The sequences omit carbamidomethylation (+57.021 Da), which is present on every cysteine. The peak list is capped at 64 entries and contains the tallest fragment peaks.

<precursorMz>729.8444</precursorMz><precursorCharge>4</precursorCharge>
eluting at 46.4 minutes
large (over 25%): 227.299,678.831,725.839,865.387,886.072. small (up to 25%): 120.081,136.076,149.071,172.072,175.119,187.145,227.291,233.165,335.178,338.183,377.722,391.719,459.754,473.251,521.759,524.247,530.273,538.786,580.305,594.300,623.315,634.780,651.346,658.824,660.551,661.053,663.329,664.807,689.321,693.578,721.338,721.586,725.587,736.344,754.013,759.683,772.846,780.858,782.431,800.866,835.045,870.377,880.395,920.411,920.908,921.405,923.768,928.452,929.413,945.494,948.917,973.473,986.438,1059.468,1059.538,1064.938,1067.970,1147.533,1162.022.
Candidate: FLHRDIYNQEEDLRFDSDVGEYR
Assignment confidence: 99%
Modified residues: none
Chemical formula: C128H186N36O43
Calculated mass: 2915.3474 Da
Error: +0.4 ppm
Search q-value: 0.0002
Taxon: Homo sapiens
Neutral mass: 2915.348 Da
Ion assignments: 120.081 [imm F] | 136.076 [imm Y] | 175.119 [y1] | 233.165 [a2] | 335.178 [b5++] | 338.183 [y2] | 391.719 [b6++] | 473.251 [b7++] | 521.759 [b8-NH3++] | 524.247 [y4] | 530.273 [b8++] | 594.300 [b9++] | 623.315 [y5] | 658.824 [b10++] | 664.807 [y21++++] | 678.831 [y11++] | 725.587 [parent-NH3++++] | 725.839 [parent-NH3++++ iso1] | 736.344 [y12++] | 780.858 [b12++] | 782.431 [b6] | 800.866 [y13++] | 865.387 [y14++] | 886.072 [y21+++] | 920.411 [y15-H2O++] | 920.908 [y15-NH3++] | 921.405 [y15-NH3++ iso1] | 923.768 [y22+++] | 929.413 [y15++] | 945.494 [b7] | 986.438 [y16++] | 1059.538 [b8] | 1067.970 [y17++] | 1147.533 [b18++]

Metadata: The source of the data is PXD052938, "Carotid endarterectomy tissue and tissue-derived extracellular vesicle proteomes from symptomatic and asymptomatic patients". The analysed material came from Homo sapiens. The enzyme used for digestion was trypsin. MS/MS on Orbitrap Exploris 480, fragmentation by HCD.